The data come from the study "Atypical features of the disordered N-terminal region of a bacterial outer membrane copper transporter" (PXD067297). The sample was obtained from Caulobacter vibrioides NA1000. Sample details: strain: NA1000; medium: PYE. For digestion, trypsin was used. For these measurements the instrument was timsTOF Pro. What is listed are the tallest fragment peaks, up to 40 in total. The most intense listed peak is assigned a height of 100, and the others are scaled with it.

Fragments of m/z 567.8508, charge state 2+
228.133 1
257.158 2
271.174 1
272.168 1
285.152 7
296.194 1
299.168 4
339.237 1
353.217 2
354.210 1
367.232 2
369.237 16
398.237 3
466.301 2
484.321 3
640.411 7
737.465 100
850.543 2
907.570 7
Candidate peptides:
1. GAVGIPGVIVPR (confidence 99%)
Mods: none
Explained intensity: 94%
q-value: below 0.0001
Source protein: Beta sliding clamp (dnaN, B8GXP6)
Residues: 192-203
Precursor neutral mass: 1133.687 Da
Cleavage: one end was not made by the enzyme
Stretches of unproven order: G1-V3, G7-V8, I9-V10, P11-R12
Fragment ions:
228.133 1 b3+
257.158 2 a4+
271.174 1 n/a
272.168 1 y2+
285.152 7 b4+
296.194 1 n/a
299.168 4 n/a
339.237 1 n/a
353.217 2 n/a
354.210 1 y3-NH3+
367.232 2 internal VGIP
369.237 16 y7++
398.237 3 b5+
466.301 2 internal PGVIV
484.321 3 y4+
640.411 7 y6+
737.465 100 y7+
850.543 2 y8+
907.570 7 y9+